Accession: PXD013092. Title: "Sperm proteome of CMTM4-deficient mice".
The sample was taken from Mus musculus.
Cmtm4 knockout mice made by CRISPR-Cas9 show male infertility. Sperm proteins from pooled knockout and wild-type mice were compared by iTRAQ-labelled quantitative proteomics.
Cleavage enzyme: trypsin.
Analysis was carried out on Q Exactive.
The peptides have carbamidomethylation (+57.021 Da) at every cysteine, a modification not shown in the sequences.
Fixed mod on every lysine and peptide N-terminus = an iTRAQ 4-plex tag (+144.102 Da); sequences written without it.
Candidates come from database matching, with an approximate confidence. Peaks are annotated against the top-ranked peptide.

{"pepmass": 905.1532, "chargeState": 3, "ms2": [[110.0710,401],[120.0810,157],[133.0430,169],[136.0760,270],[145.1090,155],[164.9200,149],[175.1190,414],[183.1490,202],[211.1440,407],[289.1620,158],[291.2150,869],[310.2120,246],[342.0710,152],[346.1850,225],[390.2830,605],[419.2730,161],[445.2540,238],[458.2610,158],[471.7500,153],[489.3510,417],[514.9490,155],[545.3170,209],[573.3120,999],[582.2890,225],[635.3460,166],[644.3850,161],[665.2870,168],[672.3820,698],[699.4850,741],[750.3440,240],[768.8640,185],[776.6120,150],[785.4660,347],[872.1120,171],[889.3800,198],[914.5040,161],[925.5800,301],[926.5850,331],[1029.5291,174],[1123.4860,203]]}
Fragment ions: immonium C(cam) at 133.0430, tag ion at 145.1090, int(PL-CO) at 183.1490, int(PL) at 211.1440, y1 at 291.2150, int(PLV) at 310.2120, b3 at 346.1850, y2 at 390.2830, b4 at 445.2540, y3 at 489.3510, a5 at 545.3170, b5 at 573.3120, a6 at 644.3850, b6 at 672.3820, y5 at 699.4850, b7 at 785.4660, b8 at 914.5040, y7 at 925.5800, y7 isotope at 926.5850, b9 at 1029.5291
Peptide matches:
- GGSVQVLEDQELTCQPEPLVVK (90%)
Mods: only the fixed ones; Share of listed intensity explained: 65%; Cleavages seen: 12 of 21; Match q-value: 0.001; Measured neutral mass: 2712.438 Da